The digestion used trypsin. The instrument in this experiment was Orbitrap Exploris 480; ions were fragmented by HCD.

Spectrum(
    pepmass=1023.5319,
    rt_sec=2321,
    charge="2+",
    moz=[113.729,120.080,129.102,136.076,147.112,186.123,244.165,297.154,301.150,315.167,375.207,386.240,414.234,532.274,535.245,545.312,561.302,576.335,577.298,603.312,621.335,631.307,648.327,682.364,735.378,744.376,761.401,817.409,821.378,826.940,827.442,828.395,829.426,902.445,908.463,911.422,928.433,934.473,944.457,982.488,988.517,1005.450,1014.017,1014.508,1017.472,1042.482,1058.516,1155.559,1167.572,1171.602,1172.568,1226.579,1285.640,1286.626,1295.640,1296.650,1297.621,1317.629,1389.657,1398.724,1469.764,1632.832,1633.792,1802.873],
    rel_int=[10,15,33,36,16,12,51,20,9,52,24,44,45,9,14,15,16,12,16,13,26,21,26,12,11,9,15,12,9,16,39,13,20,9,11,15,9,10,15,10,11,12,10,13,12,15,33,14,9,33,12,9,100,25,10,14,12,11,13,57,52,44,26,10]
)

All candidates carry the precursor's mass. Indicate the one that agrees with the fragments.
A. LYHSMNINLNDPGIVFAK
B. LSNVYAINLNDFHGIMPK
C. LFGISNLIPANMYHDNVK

LSNVYAINLNDFHGIMPK, candidate B. Matched b and y ions stand at 2 for A, 19 for B and 1 for C.

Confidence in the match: 0.99
Fragment ions: y11 at 1285.640; y12 at 1398.724; y13 at 1469.764; b3 at 315.167; y2 at 244.165; b4 at 414.234; y14 at 1632.832; a4 at 386.240; immonium Y at 136.076; y10 at 1171.602; y9 at 1058.516; y1-H2O at 129.102; b6 at 648.327; y3 at 375.207; b6-NH3 at 631.307; y7 at 829.426; b3-H2O at 297.154; b5 at 577.298; y1 at 147.112; immonium F at 120.080; y5 at 545.312; y8 at 944.457; precursor-H2O²⁺ at 1014.508; y6 at 682.364; y13²⁺ at 735.378; b16 at 1802.873; internal-SNV at 301.150